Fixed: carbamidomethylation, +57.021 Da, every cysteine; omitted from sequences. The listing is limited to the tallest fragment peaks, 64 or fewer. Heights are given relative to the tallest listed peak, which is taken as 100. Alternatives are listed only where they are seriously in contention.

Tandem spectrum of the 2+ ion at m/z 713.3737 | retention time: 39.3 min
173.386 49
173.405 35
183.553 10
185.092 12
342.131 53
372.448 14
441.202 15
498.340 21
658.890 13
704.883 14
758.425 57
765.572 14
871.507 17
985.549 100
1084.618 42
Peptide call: DPEVNLMEPLIR
Reliability: 90%
Chemical formula: C62H104N16O20S | Theoretical neutral mass: 1424.7334 Da | Matched intensity: 68% | Bond coverage: 5 of 11 | Protein: Methylmalonyl-CoA mutase large subunit (mutB, A0A0D8FW88) | Residues: 514-525 | Neutral mass: 1424.733 Da | Order taken from the database: D1-E3, M7-E8, P9-R12
Assigned peaks: 498.34 (y4), 758.43 (y6), 871.51 (y7), 985.55 (y8), 1084.62 (y9), 342.13 (b3), 441.20 (b4), 185.09 (a2)

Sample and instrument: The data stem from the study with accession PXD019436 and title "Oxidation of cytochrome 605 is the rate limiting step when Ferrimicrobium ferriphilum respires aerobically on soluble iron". organism=Ferrimicrobium acidiphilum DSM 19497. The sample: run type: fraction series; strain: DSM 19497; material: cells; fraction: basic reverse phase fraction 09. Protein digestion was performed with trypsin. Mass spectrometer Orbitrap Fusion, fragmentation HCD.